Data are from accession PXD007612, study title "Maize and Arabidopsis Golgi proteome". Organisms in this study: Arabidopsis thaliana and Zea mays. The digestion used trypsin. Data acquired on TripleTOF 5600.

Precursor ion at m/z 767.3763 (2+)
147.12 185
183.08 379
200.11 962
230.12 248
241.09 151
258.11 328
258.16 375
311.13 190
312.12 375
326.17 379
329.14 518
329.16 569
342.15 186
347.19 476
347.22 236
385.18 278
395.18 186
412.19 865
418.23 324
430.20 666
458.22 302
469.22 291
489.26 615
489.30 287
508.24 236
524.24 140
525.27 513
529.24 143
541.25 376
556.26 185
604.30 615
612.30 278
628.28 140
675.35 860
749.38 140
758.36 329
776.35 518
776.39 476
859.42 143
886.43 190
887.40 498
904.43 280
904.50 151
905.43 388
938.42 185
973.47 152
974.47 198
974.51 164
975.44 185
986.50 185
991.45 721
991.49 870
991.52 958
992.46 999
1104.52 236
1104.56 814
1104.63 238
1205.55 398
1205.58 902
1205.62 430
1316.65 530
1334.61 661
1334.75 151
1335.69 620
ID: AQETLSQTADAAAEK (0.99)
Elemental formula: C62H104N18O27 | Calculated monoisotopic mass: 1532.7318 Da | Matched intensity: 58% | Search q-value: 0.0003 | Observed mass: 1532.738 Da | Order not fixed by the main ion series: A1-Q2, A13-E14
Labelled peaks:
147.12 185 y1+
183.08 379 b2-NH3+
200.11 962 b2+
230.12 248 internal QT
241.09 151 ?
258.11 328 internal QE
258.16 375 ?
311.13 190 b3-H2O+
312.12 375 b3-NH3+
326.17 379 ?
329.14 518 b3+
329.16 569 y7-H2O++
342.15 186 ?
347.19 476 y3+
347.22 236 ?
385.18 278 ?
395.18 186 ?
412.19 865 b4-H2O+
418.23 324 y4+
430.20 666 b4+
458.22 302 ?
469.22 291 ?
489.26 615 y5+
489.30 287 ?
508.24 236 ?
524.24 140 ?
525.27 513 b5-H2O+
529.24 143 ?
541.25 376 ?
556.26 185 ?
604.30 615 y6+
612.30 278 b6-H2O+
628.28 140 ?
675.35 860 y7+
749.38 140 ?
758.36 329 b7+
776.35 518 ?
776.39 476 y8+
859.42 143 b8+
886.43 190 y9-H2O+
887.40 498 y9-NH3+
904.43 280 y9+
904.50 151 ?
905.43 388 ?
938.42 185 ?
973.47 152 y10-H2O+
974.47 198 y10-NH3+
974.51 164 ?
975.44 185 ?
986.50 185 ?
991.45 721 y10+
991.49 870 ?
991.52 958 ?
992.46 999 ?
1104.52 236 ?
1104.56 814 y11+
1104.63 238 ?
1205.55 398 ?
1205.58 902 y12+
1205.62 430 ?
1316.65 530 y13-H2O+
1334.61 661 y13+
1334.75 151 ?
1335.69 620 ?